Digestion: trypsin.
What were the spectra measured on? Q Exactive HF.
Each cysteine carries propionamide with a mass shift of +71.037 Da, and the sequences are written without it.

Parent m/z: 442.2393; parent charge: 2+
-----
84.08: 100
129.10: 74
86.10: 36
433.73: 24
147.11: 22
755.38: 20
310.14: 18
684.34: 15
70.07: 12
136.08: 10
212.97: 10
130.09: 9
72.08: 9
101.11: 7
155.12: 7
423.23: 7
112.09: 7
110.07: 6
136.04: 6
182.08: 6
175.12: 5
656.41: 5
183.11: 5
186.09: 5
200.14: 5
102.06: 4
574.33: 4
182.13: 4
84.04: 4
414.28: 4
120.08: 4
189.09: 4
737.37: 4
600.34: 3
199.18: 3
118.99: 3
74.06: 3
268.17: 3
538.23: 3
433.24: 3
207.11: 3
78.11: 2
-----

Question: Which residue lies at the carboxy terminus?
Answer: Lysine (K).

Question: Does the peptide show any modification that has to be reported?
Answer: Reportable modification: yes; dioxidation on M7.

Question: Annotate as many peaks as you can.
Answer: 147.11 = y(1) +K; 310.14 = y(2) +M(+31.99); 423.23 = y(3) +L; 684.34 = y(6) +GGF; 755.38 = y(7) +A; 200.14 = b(2) +KA; 574.33 = b(6); 737.37 = b(7) +M(+31.99); 129.10 = y(1)-H2O; 130.09 = y(1)-NH3; 182.13 = b(2)-H2O; 183.11 = b(2)-NH3; 101.11 = a(1); 433.73 = precursor-NH3^2; 186.09 = internal AGG; 84.08 = Imm-K-NH3; 86.10 = Imm-L/I; 120.08 = Imm-F

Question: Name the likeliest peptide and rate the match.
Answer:
  KAGGFLM(+31.99)K [high, 90%]

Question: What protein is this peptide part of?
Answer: Phosphoglycerate kinase 1 (PGK1, Q3T0P6), residues 184 to 191.

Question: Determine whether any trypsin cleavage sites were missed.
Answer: 1 (after K1).